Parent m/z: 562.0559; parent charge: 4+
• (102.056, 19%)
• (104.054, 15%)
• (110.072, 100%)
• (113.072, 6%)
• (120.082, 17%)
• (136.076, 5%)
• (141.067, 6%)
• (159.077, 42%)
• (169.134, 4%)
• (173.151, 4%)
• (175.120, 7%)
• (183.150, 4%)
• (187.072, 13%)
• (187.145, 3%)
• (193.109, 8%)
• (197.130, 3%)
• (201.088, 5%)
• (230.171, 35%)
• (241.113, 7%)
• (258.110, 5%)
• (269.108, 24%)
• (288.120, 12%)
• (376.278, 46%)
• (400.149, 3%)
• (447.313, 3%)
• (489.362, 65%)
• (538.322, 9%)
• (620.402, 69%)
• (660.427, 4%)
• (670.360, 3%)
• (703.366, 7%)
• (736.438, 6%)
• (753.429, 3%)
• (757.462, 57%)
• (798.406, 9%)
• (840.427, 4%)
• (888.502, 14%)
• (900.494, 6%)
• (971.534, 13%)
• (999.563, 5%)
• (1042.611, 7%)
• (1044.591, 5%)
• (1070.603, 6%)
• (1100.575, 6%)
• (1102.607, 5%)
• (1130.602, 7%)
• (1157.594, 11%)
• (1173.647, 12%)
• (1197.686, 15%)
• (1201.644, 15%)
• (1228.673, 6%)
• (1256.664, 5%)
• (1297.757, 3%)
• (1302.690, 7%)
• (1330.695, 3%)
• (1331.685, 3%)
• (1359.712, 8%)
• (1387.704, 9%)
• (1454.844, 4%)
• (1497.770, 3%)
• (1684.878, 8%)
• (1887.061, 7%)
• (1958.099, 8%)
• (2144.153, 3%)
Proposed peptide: TGEAFERPVTLGVMHMLK[+229.1629]
Est. probability: 0.99
PTMs: a TMT 6/10/11-plex tag on K18
Formula: C97[13C]4H166N25[15N]O27S2
Share of listed intensity explained: 71%
Backbone bonds with an ion: 11 of 17
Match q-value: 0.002
Protein: DNA-directed RNA polymerase subunit beta (rpoB, Q0K606)
Location: 1243-1260
Protein's organism: Cupriavidus necator
Order not fixed by the main ion series: F5-R7, P8-L11, G12-V13
Ions assigned: 376.278 [y1] | 489.362 [y2] | 620.402 [y3] | 757.462 [y4] | 888.502 [y5] | 1044.591 [y7] | 1454.844 [y11] | 1887.061 [y14] | 1958.099 [y15] | 2144.153 [y17] | 159.077 [b2] | 288.120 [b3] | 141.067 [b2-H2O] | 670.360 [b13-H2O++] | 169.134 [internal-PV-CO] | 187.072 [internal-GE] | 197.130 [internal-PV] | 201.088 [internal-EA] | 241.113 [internal-MH-CO] | 258.110 [internal-GEA] | 269.108 [internal-MH] | 400.149 [internal-MHM] | 102.056 [immonium E] | 104.054 [immonium M] | 110.072 [immonium H] | 120.082 [immonium F] | 230.171 [tag ion]

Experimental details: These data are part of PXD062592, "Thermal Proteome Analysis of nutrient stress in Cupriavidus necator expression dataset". The analysed material came from Cupriavidus necator H16. The proteins underwent trypsin digestion. Instrument used: Q Exactive. The software merged each recognised isotope cluster into one peak at charge 1.